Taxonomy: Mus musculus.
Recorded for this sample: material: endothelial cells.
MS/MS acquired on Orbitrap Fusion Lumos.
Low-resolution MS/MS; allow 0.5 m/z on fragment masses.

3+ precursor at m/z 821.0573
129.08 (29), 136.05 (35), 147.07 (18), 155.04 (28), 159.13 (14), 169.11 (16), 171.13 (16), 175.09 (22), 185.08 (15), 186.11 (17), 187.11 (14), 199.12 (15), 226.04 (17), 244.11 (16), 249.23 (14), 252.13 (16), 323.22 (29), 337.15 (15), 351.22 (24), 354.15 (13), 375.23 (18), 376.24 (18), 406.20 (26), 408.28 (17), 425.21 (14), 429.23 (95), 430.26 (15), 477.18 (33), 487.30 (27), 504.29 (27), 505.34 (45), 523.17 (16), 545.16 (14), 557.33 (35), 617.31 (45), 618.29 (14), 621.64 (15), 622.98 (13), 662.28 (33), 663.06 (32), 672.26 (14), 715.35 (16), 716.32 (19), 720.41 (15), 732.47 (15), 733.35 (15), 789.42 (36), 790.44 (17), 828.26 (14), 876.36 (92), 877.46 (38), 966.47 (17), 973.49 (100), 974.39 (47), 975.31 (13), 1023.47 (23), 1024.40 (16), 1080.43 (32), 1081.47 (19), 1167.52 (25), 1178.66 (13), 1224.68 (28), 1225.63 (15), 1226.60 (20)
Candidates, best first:
1) QDKLTFIDM[Oxidation]EGSGFSGDIESLR	confident
Chemical formula: C105H165N27O39S
Explained intensity: 35%
Protein: Collagen alpha-1(XVIII) chain (Col18a1, P39061)
Taxon: Mus musculus
Observed mass: 2460.150 Da
Matched peaks: y1 +R = 175.09 | y3 +SL = 375.23 | y4 +E = 504.29 | y5 +I = 617.31 | y6 +D = 732.47 | y7 +G = 789.42 | y8 +S = 876.36 | y9 +F = 1023.47 | y10 +G = 1080.43 | y11 +S = 1167.52 | y12 +G = 1224.68 | b2 +QD = 244.11 | b2-H2O = 226.04 | b3-H2O = 354.15 | b6-NH3 = 716.32 | b6-H2O or y6-NH3 = 715.35 | y5 iso1 = 618.29 | y7 iso1 = 790.44 | y8 iso1 = 877.46 | y9 iso1 = 1024.40 | y10 iso1 = 1081.47 | y12 iso1 = 1225.63